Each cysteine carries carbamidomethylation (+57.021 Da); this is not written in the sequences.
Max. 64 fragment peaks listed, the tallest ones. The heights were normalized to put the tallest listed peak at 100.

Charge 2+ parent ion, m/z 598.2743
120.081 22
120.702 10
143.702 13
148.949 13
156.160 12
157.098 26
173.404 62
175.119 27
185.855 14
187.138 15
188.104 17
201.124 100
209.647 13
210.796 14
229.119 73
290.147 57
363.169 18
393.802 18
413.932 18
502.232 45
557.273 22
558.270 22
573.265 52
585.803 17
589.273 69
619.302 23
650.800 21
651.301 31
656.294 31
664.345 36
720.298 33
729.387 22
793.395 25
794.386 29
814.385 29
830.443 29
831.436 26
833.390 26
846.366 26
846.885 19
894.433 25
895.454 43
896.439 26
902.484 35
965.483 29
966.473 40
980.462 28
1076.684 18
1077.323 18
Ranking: {"QSFLM[Oxidation]APDDR": 0.99}
Formula: C50H78N14O18S
Precursor mass error: +0.1 ppm
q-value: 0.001
Source protein: Putative deoxyribonuclease YcfH (ycfH, A0A0D8FX32)
Identified fragments: 589.273: parent-18^2; 290.147: y2; 573.265: y5; 502.232: y4; 720.298: y6; 980.462: y8; 175.119: y1; 833.390: y7; 120.081: F immonium; 363.169: b3; 188.104: a2

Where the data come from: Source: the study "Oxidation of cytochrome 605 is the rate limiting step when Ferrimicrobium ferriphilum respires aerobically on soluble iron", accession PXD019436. The material is from Ferrimicrobium acidiphilum DSM 19497. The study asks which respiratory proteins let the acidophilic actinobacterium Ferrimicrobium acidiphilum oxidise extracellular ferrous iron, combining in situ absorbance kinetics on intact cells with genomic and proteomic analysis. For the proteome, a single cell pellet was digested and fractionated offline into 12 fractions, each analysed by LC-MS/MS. Proteolysis: trypsin. Acquisition details: instrument Orbitrap Fusion, fragmentation HCD.